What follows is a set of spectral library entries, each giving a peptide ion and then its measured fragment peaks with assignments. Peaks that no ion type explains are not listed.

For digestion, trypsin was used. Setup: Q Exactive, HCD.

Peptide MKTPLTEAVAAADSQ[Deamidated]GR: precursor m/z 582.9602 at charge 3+
(158.092;5) y1-NH3+
(175.119;39) y1+
(232.140;36) y2+
(242.150;6) int(AVA)
(260.143;6) b2+
(312.191;5) int(TPL)
(361.187;13) b3+
(401.210;11) b7++
(427.726;6) b8-H2O++
(436.731;18) b8++
(448.213;58) y4+
(477.257;10) b9-H2O++
(486.265;12) b9++
(563.241;57) y5+
(571.321;5) b5+
(611.336;5) int(PLTEAV)
(634.277;97) y6+
(654.357;5) b6-H2O+
(705.315;94) y7+
(776.351;100) y8+
(784.380;11) b7-NH3+
(801.421;10) b7+
(872.459;34) b8+
(875.430;15) y9+
(971.519;14) b9+
(1042.569;5) b10+
Certainty: strong

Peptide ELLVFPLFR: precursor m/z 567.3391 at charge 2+
(84.045;7) Imm-E-H2O
(86.097;100) Imm-L/I
(102.055;7) a1+
(120.081;15) Imm-F
(175.119;10) y1+
(183.149;2) int(PL-CO)
(185.165;14) int(LV-CO)
(199.181;2) int(LL-CO)
(211.143;3) int(PL)
(213.160;9) int(LV)
(215.139;39) a2+
(225.123;8) b2-H2O+
(227.175;4) int(LL)
(243.134;42) b2+
(266.665;5) y4++
(322.186;1) y2+
(338.207;20) b3-H2O+
(340.200;7) y5++
(356.217;12) b3+
(358.214;1) int(FPL)
(435.271;2) y3+
(437.276;5) b4-H2O+
(515.296;3) y4-NH3+
(532.324;47) y4+
(679.391;71) y5+
(778.458;39) y6+
(891.545;24) y7+
Certainty: very strong